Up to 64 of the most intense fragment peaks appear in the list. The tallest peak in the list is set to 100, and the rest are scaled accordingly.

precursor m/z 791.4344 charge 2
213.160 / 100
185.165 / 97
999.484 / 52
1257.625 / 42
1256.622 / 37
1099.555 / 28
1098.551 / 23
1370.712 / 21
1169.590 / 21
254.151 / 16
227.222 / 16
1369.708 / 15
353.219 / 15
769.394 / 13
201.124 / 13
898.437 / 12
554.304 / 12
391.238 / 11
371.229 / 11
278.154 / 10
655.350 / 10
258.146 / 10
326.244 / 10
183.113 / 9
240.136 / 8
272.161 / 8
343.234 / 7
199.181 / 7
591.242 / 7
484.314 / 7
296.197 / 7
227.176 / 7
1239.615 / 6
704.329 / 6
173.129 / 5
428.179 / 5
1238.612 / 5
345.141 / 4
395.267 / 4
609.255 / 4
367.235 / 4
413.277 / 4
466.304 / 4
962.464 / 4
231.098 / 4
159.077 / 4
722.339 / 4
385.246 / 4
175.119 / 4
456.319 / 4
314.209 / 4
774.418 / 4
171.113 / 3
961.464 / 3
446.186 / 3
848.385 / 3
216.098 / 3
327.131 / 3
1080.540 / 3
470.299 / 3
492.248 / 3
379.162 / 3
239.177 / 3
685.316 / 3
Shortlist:
- VLLSAVTENTYLMK (confidence 0.99)
Mass error: +3.7 ppm | Matched intensity: 88% | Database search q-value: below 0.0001 | Source protein: Vitellogenin 4 precursor (vtg4, A0A8M1NAN4) | Protein's organism: Danio rerio | Precursor neutral mass: 1580.854 Da
Matched peaks: 159.077 [internal SA], 171.113 [internal AV], 173.129 [internal LS-28], 183.113 [internal LS-18], 185.165 [a2], 199.181 [internal LL-28], 201.124 [internal LS], 213.160 [b2], 216.098 [internal NT], 227.176 [internal LL], 231.098 [internal TE], 240.136 [internal SAV-18], 254.151 [internal LSA-18], 258.146 [internal SAV], 272.161 [internal LSA], 278.154 [y2], 296.197 [internal LLS-18], 314.209 [internal LLS], 326.244 [b3], 327.131 [internal TEN-18], 345.141 [internal TEN], 371.229 [internal LSAV], 379.162 [internal NTY], 385.246 [internal LLSA], 391.238 [y3], 395.267 [b4-18], 413.277 [b4], 446.186 [internal TENT], 456.319 [a5], 466.304 [b5-18], 484.314 [b5], 492.248 [internal NTYL], 554.304 [y4], 655.350 [y5], 769.394 [y6], 898.437 [y7], 999.484 [y8], 1080.540 [y9-18], 1098.551 [y9], 1099.555 [y9 iso1], 1169.590 [y10], 1238.612 [y11-18], 1239.615 [y11-18 iso1], 1256.622 [y11], 1257.625 [y11 iso1], 1369.708 [y12], 1370.712 [y12 iso1]

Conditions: The sample was sourced from Danio rerio. The peptides result from digestion with trypsin. Spectra were acquired by HCD fragmentation.